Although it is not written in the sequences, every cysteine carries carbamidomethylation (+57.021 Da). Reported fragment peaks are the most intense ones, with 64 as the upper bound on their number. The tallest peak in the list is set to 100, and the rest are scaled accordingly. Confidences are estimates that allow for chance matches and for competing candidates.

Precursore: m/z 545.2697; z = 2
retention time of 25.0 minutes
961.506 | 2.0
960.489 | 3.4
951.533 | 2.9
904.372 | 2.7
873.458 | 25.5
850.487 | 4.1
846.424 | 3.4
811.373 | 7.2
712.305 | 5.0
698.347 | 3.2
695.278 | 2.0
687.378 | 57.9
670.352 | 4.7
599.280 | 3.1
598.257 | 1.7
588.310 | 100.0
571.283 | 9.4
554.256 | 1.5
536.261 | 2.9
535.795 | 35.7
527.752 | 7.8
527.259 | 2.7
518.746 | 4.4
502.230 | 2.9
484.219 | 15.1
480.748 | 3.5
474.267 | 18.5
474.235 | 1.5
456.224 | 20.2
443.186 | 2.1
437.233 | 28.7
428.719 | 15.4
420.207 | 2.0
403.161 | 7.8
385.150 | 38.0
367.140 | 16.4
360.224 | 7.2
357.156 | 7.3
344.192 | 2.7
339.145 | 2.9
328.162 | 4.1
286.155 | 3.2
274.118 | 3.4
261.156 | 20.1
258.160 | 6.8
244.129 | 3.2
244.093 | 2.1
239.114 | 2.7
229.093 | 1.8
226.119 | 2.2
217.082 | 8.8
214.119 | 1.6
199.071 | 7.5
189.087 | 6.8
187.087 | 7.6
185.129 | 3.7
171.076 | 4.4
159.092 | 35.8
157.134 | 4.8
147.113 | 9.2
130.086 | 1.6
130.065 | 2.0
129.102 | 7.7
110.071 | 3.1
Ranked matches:
1. ESWVNNVNK (near certain, 99%)
Mods: none; Theoretical neutral mass: 1088.5251 Da; Mass error: -0.2 ppm; Backbone bonds with an ion: 8 of 8; Observed mass: 1088.525 Da
Marked peaks: 147.113 (y1), 261.156 (y2), 360.224 (y3), 474.267 (y4), 588.310 (y5), 687.378 (y6), 344.192 (y6²⁺), 873.458 (y7), 437.233 (y7²⁺), 960.489 (y8), 480.748 (y8²⁺), 217.082 (b2), 403.161 (b3), 502.230 (b4), 129.102 (y1-H2O), 130.086 (y1-NH3), 244.129 (y2-NH3), 571.283 (y5-NH3), 670.352 (y6-NH3), 428.719 (y7-NH3²⁺), 199.071 (b2-H2O), 385.150 (b3-H2O), 484.219 (b4-H2O), 598.257 (b5-H2O), 712.305 (b6-H2O), 811.373 (b7-H2O), 189.087 (a2), 474.235 (a4), 536.261 (prec-H2O²⁺), 214.119 (internal-VN), 229.093 (internal-NN), 258.160 (internal-WV-CO), 274.118 (internal-SW), 286.155 (internal-WV), 328.162 (internal-VNN), 159.092 (immonium W)

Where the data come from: The sample: run type: standard. Fragmentation | HCD. The peptides are synthetic standards.